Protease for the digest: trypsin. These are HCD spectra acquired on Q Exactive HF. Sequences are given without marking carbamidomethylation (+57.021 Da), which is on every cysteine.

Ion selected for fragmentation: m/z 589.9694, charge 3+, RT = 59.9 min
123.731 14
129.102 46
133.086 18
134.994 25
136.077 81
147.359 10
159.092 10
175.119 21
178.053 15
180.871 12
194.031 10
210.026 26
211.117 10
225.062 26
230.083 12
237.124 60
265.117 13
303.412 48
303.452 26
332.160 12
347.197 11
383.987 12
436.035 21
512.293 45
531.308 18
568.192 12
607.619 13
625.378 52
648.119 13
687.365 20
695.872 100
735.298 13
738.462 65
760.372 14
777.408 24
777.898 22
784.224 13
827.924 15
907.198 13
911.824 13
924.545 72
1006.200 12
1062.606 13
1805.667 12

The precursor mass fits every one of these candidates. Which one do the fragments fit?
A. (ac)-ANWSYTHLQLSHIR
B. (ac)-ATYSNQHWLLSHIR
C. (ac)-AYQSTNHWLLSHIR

Answer: B
Matched ions (b and y): 4 for A, 9 for B and 7 for C.

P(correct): 99%
Ions assigned: [(175.119, "y(1)+"), (512.293, "y(4)+"), (625.378, "y(5)+"), (738.462, "y(6)+"), (924.545, "y(7)+"), (531.308, "y(8)++"), (695.872, "y(11)++"), (777.408, "y(12)++"), (827.924, "y(13)++"), (687.365, "y(11)-NH3++"), (237.124, "internal TY-CO"), (265.117, "internal TY"), (136.077, "imm. Y"), (159.092, "imm. W")]